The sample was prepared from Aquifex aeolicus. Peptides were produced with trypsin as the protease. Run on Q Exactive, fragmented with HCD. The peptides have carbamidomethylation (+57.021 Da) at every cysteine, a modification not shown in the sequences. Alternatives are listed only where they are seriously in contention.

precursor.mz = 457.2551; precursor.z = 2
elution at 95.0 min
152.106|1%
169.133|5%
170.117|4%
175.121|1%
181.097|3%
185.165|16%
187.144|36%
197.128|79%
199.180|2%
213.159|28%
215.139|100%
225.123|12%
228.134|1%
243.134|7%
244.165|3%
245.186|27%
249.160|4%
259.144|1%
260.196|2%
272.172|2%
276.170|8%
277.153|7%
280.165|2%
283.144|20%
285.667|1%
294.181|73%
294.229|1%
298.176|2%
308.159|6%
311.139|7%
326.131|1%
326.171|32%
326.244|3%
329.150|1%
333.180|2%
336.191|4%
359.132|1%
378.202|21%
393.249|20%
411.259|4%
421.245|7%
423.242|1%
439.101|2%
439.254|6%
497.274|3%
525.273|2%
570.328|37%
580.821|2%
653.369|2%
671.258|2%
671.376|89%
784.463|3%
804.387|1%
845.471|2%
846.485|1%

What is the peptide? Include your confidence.
EITLYFK, 0.98

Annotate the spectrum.
294.181 is y2 | 570.328 is y4 | 285.667 is y4++ | 671.376 is y5 | 336.191 is y5++ | 784.463 is y6 | 243.134 is b2 | 276.170 is y2-H2O | 277.153 is y2-NH3 | 653.369 is y5-H2O | 225.123 is b2-H2O | 326.171 is b3-H2O | 439.254 is b4-H2O | 215.139 is a2 | 283.144 is int(YF-CO) | 311.139 is int(YF) | 378.202 is int(TLY) | 525.273 is int(TLYF)

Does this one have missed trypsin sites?
It has none.

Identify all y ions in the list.
y2, y4, y5 and y6.